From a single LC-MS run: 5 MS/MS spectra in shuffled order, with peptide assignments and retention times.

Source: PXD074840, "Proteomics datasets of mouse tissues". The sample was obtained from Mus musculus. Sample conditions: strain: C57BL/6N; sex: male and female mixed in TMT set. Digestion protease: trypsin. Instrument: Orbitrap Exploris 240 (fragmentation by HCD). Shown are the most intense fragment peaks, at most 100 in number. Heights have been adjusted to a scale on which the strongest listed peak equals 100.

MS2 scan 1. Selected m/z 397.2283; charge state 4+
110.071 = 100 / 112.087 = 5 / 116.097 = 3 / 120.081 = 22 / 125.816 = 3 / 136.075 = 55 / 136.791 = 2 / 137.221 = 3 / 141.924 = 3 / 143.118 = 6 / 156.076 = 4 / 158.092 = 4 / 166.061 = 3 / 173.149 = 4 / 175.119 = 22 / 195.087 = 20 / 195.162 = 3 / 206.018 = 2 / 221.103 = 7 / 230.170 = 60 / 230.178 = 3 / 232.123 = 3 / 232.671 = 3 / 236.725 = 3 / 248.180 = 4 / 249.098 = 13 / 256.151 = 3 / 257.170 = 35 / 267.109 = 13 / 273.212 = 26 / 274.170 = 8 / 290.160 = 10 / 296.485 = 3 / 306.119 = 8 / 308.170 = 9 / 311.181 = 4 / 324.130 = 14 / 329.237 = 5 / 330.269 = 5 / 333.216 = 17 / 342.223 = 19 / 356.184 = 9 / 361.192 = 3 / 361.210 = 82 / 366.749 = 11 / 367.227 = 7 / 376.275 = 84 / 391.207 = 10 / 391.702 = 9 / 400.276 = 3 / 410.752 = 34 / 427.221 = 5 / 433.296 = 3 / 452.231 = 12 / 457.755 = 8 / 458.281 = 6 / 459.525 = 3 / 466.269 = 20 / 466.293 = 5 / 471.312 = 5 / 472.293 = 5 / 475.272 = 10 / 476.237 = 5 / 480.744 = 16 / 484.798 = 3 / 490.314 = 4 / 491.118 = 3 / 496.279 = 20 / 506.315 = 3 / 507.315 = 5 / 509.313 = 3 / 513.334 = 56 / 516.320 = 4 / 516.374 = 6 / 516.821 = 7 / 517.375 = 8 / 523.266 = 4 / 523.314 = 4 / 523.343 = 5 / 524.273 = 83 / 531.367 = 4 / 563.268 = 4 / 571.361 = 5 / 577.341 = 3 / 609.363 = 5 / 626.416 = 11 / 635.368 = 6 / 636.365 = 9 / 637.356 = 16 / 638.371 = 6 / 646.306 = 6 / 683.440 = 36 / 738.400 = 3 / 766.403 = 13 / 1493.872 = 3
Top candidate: (+229.16)-MYIEHGIHK(+229.16) (near certain)
Marked peaks: 376.28 y1 | 513.33 y2 | 257.17 y2++ | 626.42 y3 | 683.44 y4 | 342.22 y4++ | 410.75 y5++ | 274.17 y5+++ | 475.27 y6++ | 361.21 b1 | 524.27 b2 | 637.36 b3 | 766.40 b4 | 452.23 b5++ | 480.74 b6++ | 466.27 y6-H2O++ | 333.22 a1 | 496.28 a2 | 609.36 a3 | 738.40 a4 | 195.09 internal HG | 249.10 internal EH-H2O | 267.11 internal EH | 306.12 internal EHG-H2O | 308.17 internal HGI | 324.13 internal EHG | 110.07 Imm-H | 136.08 Imm-Y | 230.17 intact tag
Elution time: 35.1 minutes

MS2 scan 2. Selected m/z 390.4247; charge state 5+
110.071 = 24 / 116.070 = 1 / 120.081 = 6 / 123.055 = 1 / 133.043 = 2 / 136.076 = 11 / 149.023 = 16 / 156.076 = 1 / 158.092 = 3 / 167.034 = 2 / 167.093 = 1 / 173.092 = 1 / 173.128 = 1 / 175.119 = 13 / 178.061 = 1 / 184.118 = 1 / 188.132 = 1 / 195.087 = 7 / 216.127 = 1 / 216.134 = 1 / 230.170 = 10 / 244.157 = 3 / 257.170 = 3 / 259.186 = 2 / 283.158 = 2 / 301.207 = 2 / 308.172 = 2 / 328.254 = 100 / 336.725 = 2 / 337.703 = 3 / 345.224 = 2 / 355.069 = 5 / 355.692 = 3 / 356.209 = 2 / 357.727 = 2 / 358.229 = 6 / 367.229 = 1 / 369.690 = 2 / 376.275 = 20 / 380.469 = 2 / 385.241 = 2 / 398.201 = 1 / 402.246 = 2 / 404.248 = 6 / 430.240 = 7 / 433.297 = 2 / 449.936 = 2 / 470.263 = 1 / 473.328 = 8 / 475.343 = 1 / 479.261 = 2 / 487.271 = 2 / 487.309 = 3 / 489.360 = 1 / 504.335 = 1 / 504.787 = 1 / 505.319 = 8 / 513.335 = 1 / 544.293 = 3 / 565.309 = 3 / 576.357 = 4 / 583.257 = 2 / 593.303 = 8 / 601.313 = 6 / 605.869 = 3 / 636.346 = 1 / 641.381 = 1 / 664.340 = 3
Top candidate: (+229.16)-AEGGGHGPGK(+229.16)EHK(+229.16) (near certain)
Marked peaks: 376.28 y1 | 513.34 y2 | 257.17 y2++ | 385.24 y6+++ | 605.87 y7++ | 404.25 y7+++ | 449.94 y8+++ | 301.21 b1 | 487.27 b3 | 544.29 b4 | 601.31 b5 | 369.69 b6++ | 398.20 b7++ | 479.26 b11+++ | 641.38 internal PGK(+229.16)E | 110.07 Imm-H | 230.17 intact tag
Elution time: 15.2 minutes

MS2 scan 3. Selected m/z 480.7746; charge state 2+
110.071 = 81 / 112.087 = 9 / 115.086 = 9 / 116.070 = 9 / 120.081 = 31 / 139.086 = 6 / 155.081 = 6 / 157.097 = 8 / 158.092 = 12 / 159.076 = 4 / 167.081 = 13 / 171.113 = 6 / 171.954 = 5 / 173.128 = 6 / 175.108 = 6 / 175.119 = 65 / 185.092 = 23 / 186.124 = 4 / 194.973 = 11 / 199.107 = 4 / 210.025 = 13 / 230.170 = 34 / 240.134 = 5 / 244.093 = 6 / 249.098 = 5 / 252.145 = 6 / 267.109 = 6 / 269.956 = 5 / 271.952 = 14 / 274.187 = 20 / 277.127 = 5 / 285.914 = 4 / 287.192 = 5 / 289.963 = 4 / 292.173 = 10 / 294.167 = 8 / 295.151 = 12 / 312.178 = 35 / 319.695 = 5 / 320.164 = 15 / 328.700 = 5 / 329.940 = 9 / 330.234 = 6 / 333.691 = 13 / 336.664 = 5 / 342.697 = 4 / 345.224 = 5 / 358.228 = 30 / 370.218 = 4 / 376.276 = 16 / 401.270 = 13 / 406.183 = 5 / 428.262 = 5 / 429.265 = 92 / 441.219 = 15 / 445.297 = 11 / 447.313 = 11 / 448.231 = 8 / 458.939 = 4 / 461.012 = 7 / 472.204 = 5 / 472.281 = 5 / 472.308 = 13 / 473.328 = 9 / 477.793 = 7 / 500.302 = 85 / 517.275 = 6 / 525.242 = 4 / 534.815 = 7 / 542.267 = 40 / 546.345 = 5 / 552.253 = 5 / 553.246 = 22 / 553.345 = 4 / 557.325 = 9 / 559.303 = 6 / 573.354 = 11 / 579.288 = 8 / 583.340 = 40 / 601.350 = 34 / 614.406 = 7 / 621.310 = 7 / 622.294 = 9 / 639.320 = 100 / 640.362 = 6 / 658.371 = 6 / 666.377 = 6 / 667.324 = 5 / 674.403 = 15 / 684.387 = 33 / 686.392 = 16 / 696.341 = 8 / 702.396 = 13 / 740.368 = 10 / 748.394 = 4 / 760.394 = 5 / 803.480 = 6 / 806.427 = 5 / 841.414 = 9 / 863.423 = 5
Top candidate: (+229.16)-GAAAGTQR (very likely)
Marked peaks: 175.12 y1 | 287.19 b1 | 358.23 b2 | 429.27 b3 | 500.30 b4 | 557.33 b5 | 658.37 b6 | 158.09 y1-NH3 | 640.36 b6-H2O | 330.23 a2 | 401.27 a3 | 472.31 a4 | 112.09 Imm-R-NH3 | 230.17 intact tag
Elution time: 14.2 minutes

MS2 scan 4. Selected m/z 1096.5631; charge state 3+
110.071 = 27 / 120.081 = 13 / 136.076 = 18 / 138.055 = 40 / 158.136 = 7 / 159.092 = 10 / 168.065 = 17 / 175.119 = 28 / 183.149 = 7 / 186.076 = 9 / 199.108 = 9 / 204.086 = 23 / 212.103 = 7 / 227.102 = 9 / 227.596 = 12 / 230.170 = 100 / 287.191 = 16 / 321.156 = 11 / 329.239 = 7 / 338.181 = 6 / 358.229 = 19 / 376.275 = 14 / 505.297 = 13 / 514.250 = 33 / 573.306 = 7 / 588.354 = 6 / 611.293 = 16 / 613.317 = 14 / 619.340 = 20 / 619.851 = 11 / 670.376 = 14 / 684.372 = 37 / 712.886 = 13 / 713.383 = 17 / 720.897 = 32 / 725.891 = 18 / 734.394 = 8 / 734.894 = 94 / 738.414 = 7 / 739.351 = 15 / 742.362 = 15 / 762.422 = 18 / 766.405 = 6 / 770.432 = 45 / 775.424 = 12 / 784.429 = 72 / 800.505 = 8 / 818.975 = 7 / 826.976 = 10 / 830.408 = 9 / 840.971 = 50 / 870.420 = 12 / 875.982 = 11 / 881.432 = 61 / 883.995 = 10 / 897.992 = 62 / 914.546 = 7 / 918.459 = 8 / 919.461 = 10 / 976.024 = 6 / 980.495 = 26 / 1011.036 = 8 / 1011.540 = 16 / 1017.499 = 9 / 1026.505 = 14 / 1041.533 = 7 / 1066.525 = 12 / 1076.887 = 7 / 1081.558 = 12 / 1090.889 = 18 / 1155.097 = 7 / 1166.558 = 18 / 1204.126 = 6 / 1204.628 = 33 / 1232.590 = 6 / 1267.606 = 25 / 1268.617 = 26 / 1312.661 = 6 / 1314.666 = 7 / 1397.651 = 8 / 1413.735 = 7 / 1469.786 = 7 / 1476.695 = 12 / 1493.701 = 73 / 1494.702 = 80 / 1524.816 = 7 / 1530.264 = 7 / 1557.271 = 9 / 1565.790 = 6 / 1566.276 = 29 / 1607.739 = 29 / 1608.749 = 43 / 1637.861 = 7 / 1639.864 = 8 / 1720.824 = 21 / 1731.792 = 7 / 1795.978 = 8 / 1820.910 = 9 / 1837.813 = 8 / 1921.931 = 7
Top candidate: (+229.16)-GAFNFDK(+229.16)ETVINPETGEQIQSWYR (near certain)
Marked peaks: 175.12 y1 | 338.18 y2 | 611.29 y4 | 739.35 y5 | 980.50 y7 | 1166.56 y9 | 1267.61 y10 | 1493.70 y12 | 1607.74 y13 | 1720.82 y14 | 1204.13 y18++ | 287.19 b1 | 358.23 b2 | 505.30 b3 | 619.34 b4 | 766.41 b5 | 881.43 b6 | 619.85 b7++ | 684.37 b8++ | 734.89 b9++ | 784.43 b10++ | 840.97 b11++ | 897.99 b12++ | 1011.04 b14++ | 1557.27 b23++ | 321.16 y2-NH3 | 725.89 b9-H2O++ | 775.42 b10-H2O++ | 1081.56 b16-NH3++ | 738.41 a5 | 1090.89 parent-NH3+++ | 199.11 internal PE-CO | 212.10 internal NP | 227.10 internal PE | 588.35 internal K(+229.16)ET | 120.08 Imm-F | 136.08 Imm-Y | 159.09 Imm-W | 230.17 intact tag | 1011.54 b14++ 13C | 1268.62 y10 13C | 1494.70 y12 13C | 1608.75 y13 13C
Elution time: 64.0 minutes

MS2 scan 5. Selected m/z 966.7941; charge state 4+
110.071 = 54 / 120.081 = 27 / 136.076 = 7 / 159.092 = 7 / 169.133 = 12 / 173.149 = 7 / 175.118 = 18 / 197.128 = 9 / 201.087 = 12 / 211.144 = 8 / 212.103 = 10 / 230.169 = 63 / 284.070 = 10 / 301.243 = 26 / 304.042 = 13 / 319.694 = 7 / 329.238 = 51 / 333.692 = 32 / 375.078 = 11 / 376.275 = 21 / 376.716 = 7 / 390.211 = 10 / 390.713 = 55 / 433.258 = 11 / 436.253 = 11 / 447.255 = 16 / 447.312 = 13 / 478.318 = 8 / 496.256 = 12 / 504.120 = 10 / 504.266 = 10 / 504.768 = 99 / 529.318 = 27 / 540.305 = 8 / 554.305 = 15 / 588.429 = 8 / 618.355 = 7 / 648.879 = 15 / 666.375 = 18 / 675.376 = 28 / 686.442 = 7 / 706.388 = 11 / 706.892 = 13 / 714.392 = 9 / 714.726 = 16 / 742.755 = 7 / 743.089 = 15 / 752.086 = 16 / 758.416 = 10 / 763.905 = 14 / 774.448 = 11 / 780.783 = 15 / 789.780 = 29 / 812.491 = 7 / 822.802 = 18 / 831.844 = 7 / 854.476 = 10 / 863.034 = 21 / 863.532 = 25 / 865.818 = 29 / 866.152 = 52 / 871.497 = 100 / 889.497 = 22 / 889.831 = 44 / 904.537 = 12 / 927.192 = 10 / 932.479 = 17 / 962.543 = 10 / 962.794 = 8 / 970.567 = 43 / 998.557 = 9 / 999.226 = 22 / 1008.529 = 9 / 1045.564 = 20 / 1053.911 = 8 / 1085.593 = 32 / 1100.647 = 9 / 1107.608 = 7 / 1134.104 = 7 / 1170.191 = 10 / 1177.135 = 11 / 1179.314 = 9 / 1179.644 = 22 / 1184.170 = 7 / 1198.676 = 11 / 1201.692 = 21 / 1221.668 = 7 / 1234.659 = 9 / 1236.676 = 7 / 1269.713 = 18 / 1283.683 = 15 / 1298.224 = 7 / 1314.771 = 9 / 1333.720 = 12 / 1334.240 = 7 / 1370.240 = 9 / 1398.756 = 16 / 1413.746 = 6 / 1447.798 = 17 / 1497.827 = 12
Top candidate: (+229.16)-VPLFIRPEDDDEK(+229.16)QLLVEAIDVPVGTATLGR (near certain)
Marked peaks: 175.12 y1 | 618.36 y6 | 675.38 y7 | 774.45 y8 | 871.50 y9 | 436.25 y9++ | 970.57 y10 | 1085.59 y11 | 1198.68 y12 | 1269.71 y13 | 1398.76 y14 | 1497.83 y15 | 1179.31 y30+++ | 329.24 b1 | 686.44 b4 | 478.32 b6++ | 648.88 b9++ | 706.39 b10++ | 763.91 b11++ | 714.39 b14+++ | 752.09 b15+++ | 1184.17 b16++ | 789.78 b16+++ | 822.80 b17+++ | 1298.22 b18++ | 865.82 b18+++ | 889.50 b19+++ | 927.19 b20+++ | 1447.80 b21++ | 998.56 b22+++ | 854.48 y9-NH3 | 301.24 a1 | 962.54 parent-NH3++++ | 120.08 Imm-F | 230.17 intact tag | 706.89 b10++ 13C | 714.73 b14+++ 13C | 866.15 b18+++ 13C | 889.83 b19+++ 13C | 962.79 parent-NH3++++ 13C | 1179.64 y30+++ 13C
Elution time: 78.5 minutes